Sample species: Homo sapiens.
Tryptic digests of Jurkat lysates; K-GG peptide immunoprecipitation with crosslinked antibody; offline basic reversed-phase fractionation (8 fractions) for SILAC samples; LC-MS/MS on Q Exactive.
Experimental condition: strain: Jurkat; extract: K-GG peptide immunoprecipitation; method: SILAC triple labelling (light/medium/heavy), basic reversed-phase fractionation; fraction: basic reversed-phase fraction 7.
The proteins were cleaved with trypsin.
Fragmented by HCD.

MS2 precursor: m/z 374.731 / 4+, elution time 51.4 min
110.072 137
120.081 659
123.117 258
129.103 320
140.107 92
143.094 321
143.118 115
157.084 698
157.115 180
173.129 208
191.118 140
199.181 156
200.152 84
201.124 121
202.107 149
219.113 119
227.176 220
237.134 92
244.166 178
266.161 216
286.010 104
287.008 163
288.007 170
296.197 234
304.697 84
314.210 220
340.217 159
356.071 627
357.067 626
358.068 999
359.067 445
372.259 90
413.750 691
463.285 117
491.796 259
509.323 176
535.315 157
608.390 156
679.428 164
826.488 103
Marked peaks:
244.166: y2+ +PK
372.259: y3+ +K
509.323: y4+ +H
608.390: y5+ +V
304.697: y5++
679.428: y6+ +A
340.217: y6++
826.488: y7+ +F
413.750: y7++
463.285: y8++ +V
491.796: y9++ +G
535.315: y10++ +S
227.176: b2+ +LL
314.210: b3+ +S
129.103: y1-H2O+
296.197: b3-H2O+
199.181: a2+
110.072: immonium H
120.081: immonium F
Leading candidate: LLSLSGVFAVHKPK
Confidence: high
Share of listed intensity explained: 42% | Protein match: Pseudouridylate synthase TRUB1 (TRUB1, Q8WWH5) | Neutral mass: 1494.895 Da | Stretches of unproven order: P13-K14